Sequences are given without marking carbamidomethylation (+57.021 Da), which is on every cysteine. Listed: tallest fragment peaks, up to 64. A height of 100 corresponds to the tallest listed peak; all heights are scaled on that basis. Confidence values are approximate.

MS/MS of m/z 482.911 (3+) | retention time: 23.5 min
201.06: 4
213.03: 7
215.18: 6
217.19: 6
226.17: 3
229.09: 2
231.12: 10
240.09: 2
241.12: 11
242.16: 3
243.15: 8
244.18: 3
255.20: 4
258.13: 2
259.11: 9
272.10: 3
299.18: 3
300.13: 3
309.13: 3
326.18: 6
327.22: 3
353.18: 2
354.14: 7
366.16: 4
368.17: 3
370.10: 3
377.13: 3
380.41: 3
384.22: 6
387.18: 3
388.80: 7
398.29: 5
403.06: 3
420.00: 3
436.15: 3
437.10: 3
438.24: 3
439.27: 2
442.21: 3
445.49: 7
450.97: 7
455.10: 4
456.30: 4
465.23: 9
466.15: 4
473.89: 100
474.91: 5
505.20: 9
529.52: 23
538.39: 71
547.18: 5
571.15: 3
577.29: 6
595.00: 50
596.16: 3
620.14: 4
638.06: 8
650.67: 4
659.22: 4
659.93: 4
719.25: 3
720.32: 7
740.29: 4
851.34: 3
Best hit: EELEGLRDQTTR
Chance of being right: 99%
Modifications: none | Monoisotopic mass: 1445.7110 Da | Explained intensity: 57% | Organism: Bacillus subtilis
What each peak is: y3 +TTR = 377.13, y4 +Q = 505.20, y8²⁺ = 473.89, y9²⁺ +E = 538.39, y10²⁺ +L = 595.00, b2 +EE = 259.11, y9-H2O²⁺ = 529.52, b2-H2O = 241.12, a2 = 231.12, y8-NH3²⁺ or y8-H2O²⁺ = 465.23

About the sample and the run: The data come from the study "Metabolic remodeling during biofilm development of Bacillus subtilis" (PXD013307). Organism(s): Bacillus subtilis subsp. subtilis NCIB 3610 = ATCC 6051 = DSM 10. Conditions of this sample: strain: NCIB 3610; material: pellicle biofilm cells; time: 32 h. Proteins were digested with trypsin. Fragmentation by HCD. Fragments were measured at unit resolution, so match them within 0.5 m/z.